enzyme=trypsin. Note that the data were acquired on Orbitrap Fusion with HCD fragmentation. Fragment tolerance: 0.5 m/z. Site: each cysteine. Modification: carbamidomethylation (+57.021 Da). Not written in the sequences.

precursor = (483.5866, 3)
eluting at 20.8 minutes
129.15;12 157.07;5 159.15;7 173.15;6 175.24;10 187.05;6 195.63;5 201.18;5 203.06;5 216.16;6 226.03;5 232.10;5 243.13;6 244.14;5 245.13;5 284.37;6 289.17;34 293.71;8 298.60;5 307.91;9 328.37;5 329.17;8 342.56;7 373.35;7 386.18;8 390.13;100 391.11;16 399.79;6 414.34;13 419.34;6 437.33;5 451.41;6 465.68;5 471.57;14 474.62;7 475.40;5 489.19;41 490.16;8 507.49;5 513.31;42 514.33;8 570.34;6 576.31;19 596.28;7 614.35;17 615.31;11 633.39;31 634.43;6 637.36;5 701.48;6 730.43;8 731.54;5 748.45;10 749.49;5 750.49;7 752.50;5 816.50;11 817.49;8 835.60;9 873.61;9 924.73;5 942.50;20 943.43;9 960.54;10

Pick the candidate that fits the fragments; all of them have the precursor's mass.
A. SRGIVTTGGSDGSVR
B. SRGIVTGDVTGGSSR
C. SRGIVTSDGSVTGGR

Option: C; peptide: SRGIVTSDGSVTGGR. b and y ion matches: 8 for A, 10 for B and 22 for C.

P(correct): 99%
What each peak is: 175.24 [y1+], 216.16 [a2+], 232.10 [y2+], 289.17 [y3+], 307.91 [b6++], 390.13 [y4+], 391.11 [y4+ 13C], 414.34 [b4+], 437.33 [b9++], 489.19 [y5+], 490.16 [y5+ 13C], 513.31 [b5+], 514.33 [b5+ 13C], 576.31 [y6+], 614.35 [b6+], 633.39 [y7+], 634.43 [y7+ 13C], 701.48 [b7+], 748.45 [y8+], 749.49 [y8+ 13C], 816.50 [b8+], 835.60 [y9+], 873.61 [b9+], 942.50 [b10-H2O+], 943.43 [b10-H2O+ 13C], 960.54 [b10+]